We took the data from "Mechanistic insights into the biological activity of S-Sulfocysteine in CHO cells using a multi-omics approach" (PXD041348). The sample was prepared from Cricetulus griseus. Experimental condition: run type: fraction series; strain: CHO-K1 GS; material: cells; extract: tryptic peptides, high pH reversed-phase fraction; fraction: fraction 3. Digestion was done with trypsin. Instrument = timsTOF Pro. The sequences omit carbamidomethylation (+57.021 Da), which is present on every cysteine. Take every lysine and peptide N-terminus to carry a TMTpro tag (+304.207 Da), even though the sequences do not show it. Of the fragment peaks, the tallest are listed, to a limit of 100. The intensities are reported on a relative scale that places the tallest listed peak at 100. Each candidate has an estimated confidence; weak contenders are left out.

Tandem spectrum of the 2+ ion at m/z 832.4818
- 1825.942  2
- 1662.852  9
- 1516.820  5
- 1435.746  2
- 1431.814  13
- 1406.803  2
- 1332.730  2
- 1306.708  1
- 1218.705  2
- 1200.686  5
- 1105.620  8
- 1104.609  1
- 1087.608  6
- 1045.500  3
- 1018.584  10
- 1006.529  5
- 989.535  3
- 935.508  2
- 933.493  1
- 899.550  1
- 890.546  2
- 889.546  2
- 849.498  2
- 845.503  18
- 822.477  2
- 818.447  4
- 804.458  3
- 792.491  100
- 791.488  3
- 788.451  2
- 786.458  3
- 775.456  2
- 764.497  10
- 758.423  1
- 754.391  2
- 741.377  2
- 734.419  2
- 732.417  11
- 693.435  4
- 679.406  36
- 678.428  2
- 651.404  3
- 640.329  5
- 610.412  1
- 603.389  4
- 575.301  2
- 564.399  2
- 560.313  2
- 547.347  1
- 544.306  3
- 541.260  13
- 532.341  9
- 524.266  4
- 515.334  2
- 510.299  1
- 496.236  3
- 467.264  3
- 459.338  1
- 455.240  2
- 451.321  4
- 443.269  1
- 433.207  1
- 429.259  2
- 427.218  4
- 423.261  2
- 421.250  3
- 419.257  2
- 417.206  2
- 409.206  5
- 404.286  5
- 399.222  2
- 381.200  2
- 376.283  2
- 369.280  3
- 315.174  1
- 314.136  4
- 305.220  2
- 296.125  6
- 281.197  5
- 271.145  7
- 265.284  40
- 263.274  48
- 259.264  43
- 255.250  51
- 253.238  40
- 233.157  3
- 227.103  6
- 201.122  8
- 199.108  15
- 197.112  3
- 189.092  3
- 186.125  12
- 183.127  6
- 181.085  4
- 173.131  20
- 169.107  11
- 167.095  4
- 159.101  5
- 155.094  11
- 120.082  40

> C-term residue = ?
L/I = leucine or isoleucine.

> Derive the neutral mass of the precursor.
1662.949 Da; that is (m/z − 1.00728) times 2.

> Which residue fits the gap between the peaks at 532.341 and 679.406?
Spacing 147.065 -> phenylalanine (F), residue mass 147.068.

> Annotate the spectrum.
b1 +V at 404.286, b2 +Q at 532.341, b3 +F at 679.406, b4 +L at 792.491, b5 +P at 889.546, b6 +E at 1018.584, b7 +S at 1105.620, b8 +I at 1218.705, b10 +NV at 1431.814, b7-18 at 1087.608, b8-18 at 1200.686, a1 at 376.283, a4 at 764.497, int. PES-18 at 296.125, int. PES at 314.136, int. LPES at 427.218, int. PESIN at 541.260, int. PESINV at 640.329, F immonium at 120.082

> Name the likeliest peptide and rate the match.
#1 VQFLPESINVTL, 0.99

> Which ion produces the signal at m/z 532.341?
m/z: 532.341 | Ion: b2 | Description: the first 2 residues (VQ), charge 1+

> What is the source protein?
NudC domain-containing protein 1 (Nudcd1, A0A9J7GJA2), residues 303 to 314; it is shared, with other genes numbering 2.

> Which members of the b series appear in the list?
b1, b2, b3, b4, b5, b6, b7, b8 and b10.